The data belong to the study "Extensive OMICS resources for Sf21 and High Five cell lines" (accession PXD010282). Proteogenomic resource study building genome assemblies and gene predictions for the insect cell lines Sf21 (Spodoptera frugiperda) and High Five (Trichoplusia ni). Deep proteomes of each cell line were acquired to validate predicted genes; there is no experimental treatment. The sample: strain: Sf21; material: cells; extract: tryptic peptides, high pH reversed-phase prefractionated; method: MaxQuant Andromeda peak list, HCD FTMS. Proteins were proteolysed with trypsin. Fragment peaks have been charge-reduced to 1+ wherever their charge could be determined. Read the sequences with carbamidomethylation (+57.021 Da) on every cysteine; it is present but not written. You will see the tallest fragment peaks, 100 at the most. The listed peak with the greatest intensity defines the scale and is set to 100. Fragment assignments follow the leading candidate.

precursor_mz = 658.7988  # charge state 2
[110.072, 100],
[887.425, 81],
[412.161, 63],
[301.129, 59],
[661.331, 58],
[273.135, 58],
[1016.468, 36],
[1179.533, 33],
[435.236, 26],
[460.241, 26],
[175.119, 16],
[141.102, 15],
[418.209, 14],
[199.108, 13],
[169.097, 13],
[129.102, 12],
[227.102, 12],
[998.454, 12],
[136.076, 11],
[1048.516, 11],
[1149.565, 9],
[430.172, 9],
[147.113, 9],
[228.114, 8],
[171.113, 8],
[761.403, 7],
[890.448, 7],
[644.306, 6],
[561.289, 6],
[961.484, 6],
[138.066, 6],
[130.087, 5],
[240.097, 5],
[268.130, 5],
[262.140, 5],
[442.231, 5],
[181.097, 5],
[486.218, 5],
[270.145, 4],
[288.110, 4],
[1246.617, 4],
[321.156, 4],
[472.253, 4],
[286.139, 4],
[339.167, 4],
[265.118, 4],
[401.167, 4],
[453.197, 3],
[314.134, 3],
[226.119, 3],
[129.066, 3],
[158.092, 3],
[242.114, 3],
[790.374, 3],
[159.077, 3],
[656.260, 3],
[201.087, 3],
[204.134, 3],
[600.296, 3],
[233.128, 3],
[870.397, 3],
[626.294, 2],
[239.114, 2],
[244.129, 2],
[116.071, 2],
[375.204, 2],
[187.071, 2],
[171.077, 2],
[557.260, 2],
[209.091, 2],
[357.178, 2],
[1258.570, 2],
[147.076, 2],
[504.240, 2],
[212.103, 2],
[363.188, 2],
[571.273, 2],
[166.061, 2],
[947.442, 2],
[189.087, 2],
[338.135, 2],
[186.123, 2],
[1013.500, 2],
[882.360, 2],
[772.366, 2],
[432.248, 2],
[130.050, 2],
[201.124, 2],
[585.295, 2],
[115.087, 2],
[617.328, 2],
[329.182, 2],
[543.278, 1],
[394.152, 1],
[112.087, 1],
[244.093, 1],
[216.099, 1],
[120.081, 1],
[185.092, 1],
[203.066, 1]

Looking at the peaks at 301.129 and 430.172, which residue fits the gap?
Gap: 129.043 | Match: glutamate (E) | Residue mass: 129.043

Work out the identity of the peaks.
imm. H = 110.072, imm. R-NH3 = 112.087, imm. Y = 136.076, y1-NH3 = 158.092, y1 = 175.119, int. EP-CO = 199.108, int. EP-H2O = 209.091, int. EP = 227.102, a2 = 273.135, b2 = 301.129, y2-NH3 = 321.156, b3-H2O = 412.161, y3-NH3 = 418.209, b3 = 430.172, y3 = 435.236, int. EPEP = 453.197, y5-NH3 = 644.306, y5 = 661.331, y6-H2O = 772.366, y6 = 790.374, y7-NH3 = 870.397, b7 = 882.360, y7 = 887.425, y8-H2O = 998.454, y8 = 1016.468, y9 = 1179.533

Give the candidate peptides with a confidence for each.
HYEPEPEPYR [high, 99%]